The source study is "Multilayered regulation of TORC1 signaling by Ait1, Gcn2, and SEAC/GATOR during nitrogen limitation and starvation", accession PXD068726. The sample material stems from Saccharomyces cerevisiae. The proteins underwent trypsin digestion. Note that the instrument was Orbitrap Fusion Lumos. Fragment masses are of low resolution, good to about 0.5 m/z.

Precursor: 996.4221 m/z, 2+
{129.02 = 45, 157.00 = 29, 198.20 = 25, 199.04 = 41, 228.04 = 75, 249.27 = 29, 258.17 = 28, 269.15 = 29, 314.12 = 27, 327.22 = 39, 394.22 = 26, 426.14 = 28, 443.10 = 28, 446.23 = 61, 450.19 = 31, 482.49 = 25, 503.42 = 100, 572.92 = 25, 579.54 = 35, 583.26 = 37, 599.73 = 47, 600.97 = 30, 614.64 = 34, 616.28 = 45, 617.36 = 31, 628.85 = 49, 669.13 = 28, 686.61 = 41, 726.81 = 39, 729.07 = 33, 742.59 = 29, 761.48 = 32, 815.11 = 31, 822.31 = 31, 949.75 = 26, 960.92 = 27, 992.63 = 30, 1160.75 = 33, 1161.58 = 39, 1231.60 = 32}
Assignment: SSAESSNATNNNTLGTES[+79.9663]K
ID confidence: 95%
Other candidates: none in contention
Mods: phosphorylation on S18
Molecular formula: C73H123N24O39P
Calculated monoisotopic mass: 1990.8117 Da
Bond coverage: 4 of 18
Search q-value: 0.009
Source protein: Increased sodium tolerance protein 2 (IST2, P38250)
Species: Saccharomyces cerevisiae
Order not fixed by the main ion series: S1-T9, T13-T16, S18-K19
What each peak is: 228.04 b3-H2O; 446.23 y4-H3PO4; 616.28 y6-H3PO4 or y12-H3PO4²⁺; 129.02 y1-H2O; 579.54 y10²⁺; 1160.75 y11-H3PO4; 1231.60 y12-H3PO4; 815.11 y7; 157.00 b2-H2O; 443.10 y3; 426.14 y3-NH3; 314.12 y2